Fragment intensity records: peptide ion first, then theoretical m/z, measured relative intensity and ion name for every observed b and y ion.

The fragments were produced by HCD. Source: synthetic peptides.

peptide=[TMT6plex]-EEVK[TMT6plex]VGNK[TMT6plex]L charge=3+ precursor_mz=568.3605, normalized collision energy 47
	359.2128,740 b(1)
	472.7945,230 b(4)++
	488.2554,1000 b(2)
	489.3598,200 y(2)
	522.3287,70 b(5)++
	550.8394,30 b(6)++
	558.8789,80 y(6)++
	587.3238,440 b(3)
	603.4027,110 y(3)
	607.8609,90 b(7)++
	660.4242,530 y(4)
	672.9344,60 y(8)++
	759.4926,300 y(5)
	944.5817,60 b(4)
	1043.6501,20 b(5)
	1116.7505,20 y(6)
	1214.7145,30 b(7)

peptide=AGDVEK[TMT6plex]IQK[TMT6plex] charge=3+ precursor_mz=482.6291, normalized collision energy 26
	129.0659,50 b(2)
	244.0928,320 b(3)
	343.1612,130 b(4)
	376.2757,430 y(1)
	415.2345,730 b(6)++
	471.7765,120 b(7)++
	487.8418,610 y(4)++
	504.3343,1000 y(2)
	552.3631,900 y(5)++
	601.8973,180 y(6)++
	617.4184,360 y(3)
	659.4108,80 y(7)++
	829.4617,90 b(6)
	942.5458,50 b(7)

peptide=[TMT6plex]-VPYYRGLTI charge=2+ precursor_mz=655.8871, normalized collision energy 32
	132.1019,10 y(1)
	233.1496,90 y(2)
	329.2386,1000 b(1)
	454.7632,120 b(5)++
	483.2740,20 b(6)++
	491.7715,30 y(8)++
	539.8160,30 b(7)++
	589.3547,40 b(3)
	590.3398,70 b(8)++
	722.4196,20 y(6)
	752.4180,30 b(4)
	885.4828,10 y(7)
	982.5356,740 y(8)

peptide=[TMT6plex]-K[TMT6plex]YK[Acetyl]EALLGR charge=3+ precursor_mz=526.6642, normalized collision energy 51
	175.1190,1000 y(1)
	232.1404,280 y(2)
	294.2177,180 b(1)++
	345.2245,220 y(3)
	375.7494,130 b(2)++
	458.3085,140 y(4)
	460.8021,520 b(3)++
	525.3234,800 b(4)++
	529.3456,340 y(5)
	560.8420,130 b(5)++
	587.4281,70 b(1)
	658.3882,80 y(6)
	750.4915,20 b(2)
	828.4938,70 y(7)
	991.5571,100 y(8)
	1049.6395,50 b(4)
	1120.6766,10 b(5)

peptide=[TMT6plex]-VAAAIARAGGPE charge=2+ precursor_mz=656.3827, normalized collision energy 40
	148.0604,40 y(1)
	245.1132,1000 y(2)
	302.1347,220 y(3)
	329.2386,830 b(1)
	359.1561,50 y(4)
	400.2757,460 b(2)
	430.1932,70 y(5)
	441.7898,210 b(7)++
	471.3128,420 b(3)
	505.8191,30 b(9)++
	534.3298,80 b(10)++
	542.3500,820 b(4)
	582.8561,50 b(11)++
	586.2944,60 y(6)
	655.4340,530 b(5)
	657.3315,120 y(7)
	726.4711,210 b(6)
	770.4155,110 y(8)
	841.4526,160 y(9)
	912.4897,240 y(10)
	983.5269,610 y(11)
	1067.6523,10 b(10)

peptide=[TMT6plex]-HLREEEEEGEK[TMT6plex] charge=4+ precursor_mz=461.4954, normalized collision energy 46
	184.1182,40 b(1)++
	253.1628,30 y(2)++
	255.8238,10 b(4)+++
	298.8380,30 b(5)+++
	318.7108,110 b(3)++
	367.2291,210 b(1)
	376.2757,1000 y(1)
	383.2321,80 b(4)++
	447.7534,320 b(5)++
	480.3132,70 b(2)
	505.3183,130 y(2)
	512.2747,230 b(6)++
	562.3398,200 y(3)
	576.7960,110 b(7)++

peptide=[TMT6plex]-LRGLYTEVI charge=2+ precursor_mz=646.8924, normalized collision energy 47
	132.1019,1000 y(1)
	231.1703,654 y(2)
	335.2341,615 b(4)++
	343.2543,923 b(1)
	416.7657,1000 b(5)++
	467.2896,846 b(6)++
	499.3554,539 b(2)
	531.8109,923 b(7)++
	556.3768,346 b(3)
	581.3451,38 b(8)++
	669.4609,461 b(4)
	832.5242,385 b(5)
	933.5719,346 b(6)
	1062.6145,423 b(7)

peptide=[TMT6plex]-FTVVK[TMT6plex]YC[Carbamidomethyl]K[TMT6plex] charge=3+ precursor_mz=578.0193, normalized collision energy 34
	377.2386,10 b(1)
	577.3547,10 b(3)
	578.3516,1000 y(5)++
	678.4097,20 y(7)++

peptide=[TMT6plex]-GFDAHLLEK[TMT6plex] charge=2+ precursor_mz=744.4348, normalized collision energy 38
	287.1917,140 b(1)
	376.2757,430 y(1)
	379.1952,70 b(5)++
	434.2601,60 b(2)
	435.7372,50 b(6)++
	505.3183,300 y(2)
	549.2870,1000 b(3)
	618.4024,470 y(3)
	620.3242,360 b(4)
	731.4865,360 y(4)
	757.3831,580 b(5)
	868.5453,200 y(5)
	870.4671,340 b(6)
	939.5825,320 y(6)
	983.5512,200 b(7)
	1054.6094,60 y(7)
	1112.5938,110 b(8)